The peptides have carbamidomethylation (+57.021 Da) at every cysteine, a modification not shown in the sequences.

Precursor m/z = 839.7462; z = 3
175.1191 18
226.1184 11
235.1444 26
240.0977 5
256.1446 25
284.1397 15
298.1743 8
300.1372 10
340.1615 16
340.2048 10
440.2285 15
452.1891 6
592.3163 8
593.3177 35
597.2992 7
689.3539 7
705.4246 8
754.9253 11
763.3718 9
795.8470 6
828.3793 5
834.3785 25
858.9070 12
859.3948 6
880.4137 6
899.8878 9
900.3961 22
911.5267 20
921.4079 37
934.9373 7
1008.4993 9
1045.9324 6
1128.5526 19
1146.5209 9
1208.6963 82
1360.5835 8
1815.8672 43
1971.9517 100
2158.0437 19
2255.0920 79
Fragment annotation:
y(1) +R 175.1191
y(9) 1146.5209
y(14)^2 858.9070
y(15) +V 1815.8672
y(17) +GV 1971.9517
y(18) +W 2158.0437
y(19) +P 2255.0920
a(2) 235.1444
internal PWGV 440.2285
Putative peptide: VYPWGVVEVENVEHCDFVALR, 90%
Calculated monoisotopic mass: 2516.2158 Da
Explained intensity: 41%
Cleavages seen: 7 of 20
Residues whose order the peaks leave open: V1-Y2, G5-V6, E8-V12, E13-L20

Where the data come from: Sample from Nematostella vectensis. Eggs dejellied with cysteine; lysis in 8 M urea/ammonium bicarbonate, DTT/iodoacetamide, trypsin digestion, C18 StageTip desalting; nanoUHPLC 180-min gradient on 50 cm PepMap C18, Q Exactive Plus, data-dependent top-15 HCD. Peptides were produced with trypsin as the protease. The peak lists were processed by MaxQuant, which moves fragments of known charge to their 1+ m/z.